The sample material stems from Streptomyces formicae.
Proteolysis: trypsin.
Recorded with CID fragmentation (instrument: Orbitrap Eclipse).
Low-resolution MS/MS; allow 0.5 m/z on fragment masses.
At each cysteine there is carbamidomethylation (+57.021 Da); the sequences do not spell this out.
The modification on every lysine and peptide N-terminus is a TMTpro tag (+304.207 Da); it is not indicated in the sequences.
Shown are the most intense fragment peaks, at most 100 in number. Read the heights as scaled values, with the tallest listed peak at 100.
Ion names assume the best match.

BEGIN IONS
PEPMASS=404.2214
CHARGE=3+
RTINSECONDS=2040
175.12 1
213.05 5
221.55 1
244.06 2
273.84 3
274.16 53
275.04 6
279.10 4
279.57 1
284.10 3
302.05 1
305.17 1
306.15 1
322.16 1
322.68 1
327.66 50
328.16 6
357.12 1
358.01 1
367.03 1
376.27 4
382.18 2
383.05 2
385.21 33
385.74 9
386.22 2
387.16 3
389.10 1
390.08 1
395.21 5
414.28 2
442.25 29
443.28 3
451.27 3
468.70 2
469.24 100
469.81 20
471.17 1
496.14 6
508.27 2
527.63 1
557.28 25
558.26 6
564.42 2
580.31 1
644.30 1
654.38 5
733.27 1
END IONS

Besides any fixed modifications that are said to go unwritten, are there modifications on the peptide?
Nope.

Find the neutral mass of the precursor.
Applying (m/z − 1.00728) × 3 yields 1209.642 Da.

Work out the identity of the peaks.
274.16 [y2 +VR] | 557.28 [y5 +PAD] | 279.10 [y5++] | 385.21 [y7++ +PD] | 442.25 [b1 +H] | 654.38 [b3 +PD] | 327.66 [b3++] | 469.24 [b6++ +PAD] | 443.28 [b1 M+1] | 558.26 [y5 M+1]

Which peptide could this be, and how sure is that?
HPDPADVR
Match confidence: very strong

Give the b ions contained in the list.
b1, b3 and b6.

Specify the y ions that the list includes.
y2, y5 and y7.